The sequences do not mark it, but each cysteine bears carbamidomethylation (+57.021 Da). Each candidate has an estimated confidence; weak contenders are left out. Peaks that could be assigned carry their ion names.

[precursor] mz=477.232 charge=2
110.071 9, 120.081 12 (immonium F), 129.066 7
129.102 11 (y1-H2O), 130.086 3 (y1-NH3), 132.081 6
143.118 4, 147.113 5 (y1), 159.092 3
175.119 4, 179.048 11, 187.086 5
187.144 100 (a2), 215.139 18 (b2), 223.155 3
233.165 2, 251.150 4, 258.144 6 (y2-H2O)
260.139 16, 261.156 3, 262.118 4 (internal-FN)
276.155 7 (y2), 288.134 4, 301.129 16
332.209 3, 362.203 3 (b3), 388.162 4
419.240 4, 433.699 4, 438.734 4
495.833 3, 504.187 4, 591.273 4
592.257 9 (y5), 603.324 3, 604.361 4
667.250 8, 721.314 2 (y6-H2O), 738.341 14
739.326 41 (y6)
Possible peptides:
* TLFNSDEK - probable, 95%
Molecular formula: C41H64N10O16
Bond coverage: 4 of 7
Source protein: Uncharacterized conserved protein, contains RWD domain (A0A0F7STA8)
Location: 202-209
Organism: Phaffia rhodozyma

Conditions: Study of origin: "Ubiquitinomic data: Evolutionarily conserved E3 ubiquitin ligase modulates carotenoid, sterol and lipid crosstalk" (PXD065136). The biological material was derived from Phaffia rhodozyma. Experimental condition: strain: CBS 6938; genotype: wild type; material: cells; time: 12 h culture; extract: K-ε-GG ubiquitin remnant peptide enrichment. The digestion used trypsin. Fragmentation by HCD; spectra measured on Q Exactive HF-X.